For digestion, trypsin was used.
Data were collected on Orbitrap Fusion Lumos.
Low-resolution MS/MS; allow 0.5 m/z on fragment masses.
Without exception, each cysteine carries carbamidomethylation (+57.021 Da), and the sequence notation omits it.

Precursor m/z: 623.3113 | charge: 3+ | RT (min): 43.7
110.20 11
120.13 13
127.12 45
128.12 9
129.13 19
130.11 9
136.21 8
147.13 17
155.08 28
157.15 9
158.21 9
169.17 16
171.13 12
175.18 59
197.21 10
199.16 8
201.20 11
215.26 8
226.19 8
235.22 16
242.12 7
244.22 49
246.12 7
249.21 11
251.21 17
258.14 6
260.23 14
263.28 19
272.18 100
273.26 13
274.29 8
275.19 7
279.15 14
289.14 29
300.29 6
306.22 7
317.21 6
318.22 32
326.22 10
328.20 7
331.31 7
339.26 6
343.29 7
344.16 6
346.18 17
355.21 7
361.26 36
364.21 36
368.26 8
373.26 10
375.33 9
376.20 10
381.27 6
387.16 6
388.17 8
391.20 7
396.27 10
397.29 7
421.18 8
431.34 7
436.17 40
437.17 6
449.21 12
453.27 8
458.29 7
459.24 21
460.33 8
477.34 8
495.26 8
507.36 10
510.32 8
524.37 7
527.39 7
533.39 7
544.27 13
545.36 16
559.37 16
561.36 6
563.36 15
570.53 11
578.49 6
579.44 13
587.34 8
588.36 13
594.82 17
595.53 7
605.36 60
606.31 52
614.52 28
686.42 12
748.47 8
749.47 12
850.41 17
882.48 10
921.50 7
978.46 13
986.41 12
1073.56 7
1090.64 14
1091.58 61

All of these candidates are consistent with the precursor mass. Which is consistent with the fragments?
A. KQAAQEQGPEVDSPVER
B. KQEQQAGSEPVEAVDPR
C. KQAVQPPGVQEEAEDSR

B, i.e. KQEQQAGSEPVEAVDPR. Totals of matched b and y ions: 7 for A, 11 for B and 8 for C.

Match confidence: good
Peak identities: 272.18 y2+ | 175.18 y1+ | 129.13 b2++ | 279.15 y5++ | 686.42 y6+ | 986.41 b9+ | 882.48 y8+ | 157.15 y1-H2O+ | 368.26 b3-H2O+ | 387.16 y3+ | 578.49 y11++